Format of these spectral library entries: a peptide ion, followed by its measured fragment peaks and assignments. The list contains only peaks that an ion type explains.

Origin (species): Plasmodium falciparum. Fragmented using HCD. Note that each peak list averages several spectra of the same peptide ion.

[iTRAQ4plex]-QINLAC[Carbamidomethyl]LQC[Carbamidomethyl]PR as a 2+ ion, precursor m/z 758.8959
133.043 0.086 Imm-C(cam)
145.108 0.907 whole tag
175.119 0.280 y1
228.135 0.115 IN internal
245.173 0.253 a1
255.145 0.252 y2-NH3
272.173 0.257 y2
273.168 1.000 b1
386.253 0.229 b2
402.181 0.109 C[Carbamidomethyl]LQ internal
415.177 0.168 y3-NH3
432.203 0.152 y3
472.301 0.102 a3
500.296 0.650 b3
560.262 0.150 y4
585.386 0.155 a4
613.380 0.357 b4
673.346 0.168 y5
684.418 0.206 b5
750.382 0.440 p-NH3^2+
833.377 0.331 y6
844.451 0.093 b6
904.414 0.662 y7
1017.498 0.301 y8
1114.516 0.090 y9-NH3
1131.542 0.568 y9
1244.625 0.502 y10
Match probability: 99%

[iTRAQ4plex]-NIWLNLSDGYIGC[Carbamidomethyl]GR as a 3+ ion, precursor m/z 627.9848
136.076 1.000 Imm-Y
145.108 0.365 whole tag
158.093 0.144 y1-NH3
159.092 0.110 Imm-W
175.119 0.361 y1
183.113 0.110 LS-H2O internal
200.140 0.153 LN-CO internal
201.124 0.098 LS internal
228.135 0.330 LN internal
259.153 0.308 b1
392.173 0.089 y3
432.168 0.098 y4-NH3
449.194 0.748 y4
530.322 0.194 a3
558.318 0.449 b3
562.279 0.546 y5
725.343 0.116 y6
782.363 0.429 y7
785.445 0.462 b5
897.390 0.223 y8
984.421 0.207 y9
Match probability: 99%